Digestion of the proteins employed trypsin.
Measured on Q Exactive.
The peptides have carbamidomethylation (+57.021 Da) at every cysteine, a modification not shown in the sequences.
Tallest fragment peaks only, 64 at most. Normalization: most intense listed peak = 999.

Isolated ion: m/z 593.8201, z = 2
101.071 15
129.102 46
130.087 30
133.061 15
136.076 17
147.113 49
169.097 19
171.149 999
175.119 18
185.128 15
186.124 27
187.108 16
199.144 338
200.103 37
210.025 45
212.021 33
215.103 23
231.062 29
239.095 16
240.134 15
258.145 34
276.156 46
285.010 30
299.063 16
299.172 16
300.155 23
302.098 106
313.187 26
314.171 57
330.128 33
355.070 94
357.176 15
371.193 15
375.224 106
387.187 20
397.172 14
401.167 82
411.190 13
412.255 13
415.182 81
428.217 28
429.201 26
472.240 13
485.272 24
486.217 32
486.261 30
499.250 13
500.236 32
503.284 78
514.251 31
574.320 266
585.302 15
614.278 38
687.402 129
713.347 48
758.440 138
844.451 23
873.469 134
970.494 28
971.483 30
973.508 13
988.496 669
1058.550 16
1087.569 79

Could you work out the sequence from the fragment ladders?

A precursor at m/z 593.8201 with charge 2+ means a neutral mass of 1185.626 Da.

y ladder, read from the C-terminal end, beginning with water plus a proton (19.018):
y1 147.113: +128.095 = K
y2 276.156: +129.043 = E
y3 375.224: +99.068 = V
y4 503.284: +128.060 = Q
y5 574.320: +71.036 = A
y6 687.402: +113.082 = L/I
y7 758.440: +71.038 = A
y8 873.469: +115.029 = D
y9 988.496: +115.027 = D
y10 1087.569: +99.073 = V
The whole peptide (MH+) lies 99.06 above the last y ion, matching V

The b series goes from the N-terminus, and its starting value is a proton (1.007):
b2 199.144: +198.137 = a mass that would fit V + V
b3 314.171: +115.027 = D
b4 429.201: +115.030 = D
b5 500.236: +71.035 = A

So the match is VVDDAIAQVEK, and its mass works out to 1185.624 Da. The masses do not tell L from I, so that choice is not read from the ladders.

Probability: 99%
Fragment annotation: y1 at 147.113; y2 at 276.156; y3 at 375.224; y4 at 503.284; y5 at 574.320; y6 at 687.402; y7 at 758.440; y8 at 873.469; y9 at 988.496; y10 at 1087.569; b2 at 199.144; b3 at 314.171; b4 at 429.201; b5 at 500.236; y1-H2O at 129.102; y1-NH3 at 130.087; y2-H2O at 258.145; y4-H2O at 485.272; y4-NH3 at 486.261; y9-H2O at 970.494; b4-H2O at 411.190; a2 at 171.149; a5 at 472.240; parent-NH3++ at 585.302; AI internal at 185.128; VD-CO internal at 187.108; AQ internal at 200.103; VD internal at 215.103; DD internal at 231.062; AQV internal at 299.172; DAI internal at 300.155; DDA internal at 302.098; IAQ internal at 313.187; VDD internal at 330.128; QVE internal at 357.176; DAIA internal at 371.193; VDDA internal at 401.167; IAQV internal at 412.255; DDAI internal at 415.182; AQVE internal at 428.217; imm. Q at 101.071